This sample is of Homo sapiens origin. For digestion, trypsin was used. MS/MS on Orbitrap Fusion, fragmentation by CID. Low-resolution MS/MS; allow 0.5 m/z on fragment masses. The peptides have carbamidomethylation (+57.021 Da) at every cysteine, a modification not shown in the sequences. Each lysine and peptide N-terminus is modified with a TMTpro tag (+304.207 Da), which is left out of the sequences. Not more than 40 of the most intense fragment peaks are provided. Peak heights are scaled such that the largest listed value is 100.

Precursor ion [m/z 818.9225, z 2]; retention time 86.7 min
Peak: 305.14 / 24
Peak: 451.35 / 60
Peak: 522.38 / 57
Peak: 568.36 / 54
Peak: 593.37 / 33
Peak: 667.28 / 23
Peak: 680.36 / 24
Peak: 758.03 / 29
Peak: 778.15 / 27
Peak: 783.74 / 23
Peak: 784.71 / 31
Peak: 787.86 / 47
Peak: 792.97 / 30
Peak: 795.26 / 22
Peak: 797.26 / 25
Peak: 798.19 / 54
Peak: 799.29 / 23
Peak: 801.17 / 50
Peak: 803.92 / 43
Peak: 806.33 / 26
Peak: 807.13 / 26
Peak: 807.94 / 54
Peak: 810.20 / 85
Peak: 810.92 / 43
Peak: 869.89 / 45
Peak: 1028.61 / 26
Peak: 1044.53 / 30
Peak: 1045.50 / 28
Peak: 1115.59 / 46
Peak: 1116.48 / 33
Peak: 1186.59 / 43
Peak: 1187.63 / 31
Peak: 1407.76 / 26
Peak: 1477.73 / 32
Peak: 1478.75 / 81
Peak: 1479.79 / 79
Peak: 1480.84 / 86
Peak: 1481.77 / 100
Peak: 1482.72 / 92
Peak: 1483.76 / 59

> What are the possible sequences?
GCSACGFAAK
Probability: 0.99

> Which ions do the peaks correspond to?
810.20 [prec-H2O²⁺], 451.35 [y_1], 522.38 [y_2], 1115.59 [y_8], 1186.59 [b_9], 593.37 [y_3], 1116.48 [y_8 iso1], 1187.63 [b_9 iso1], 1044.53 [b_7], 1028.61 [y_7], 680.36 [b_4]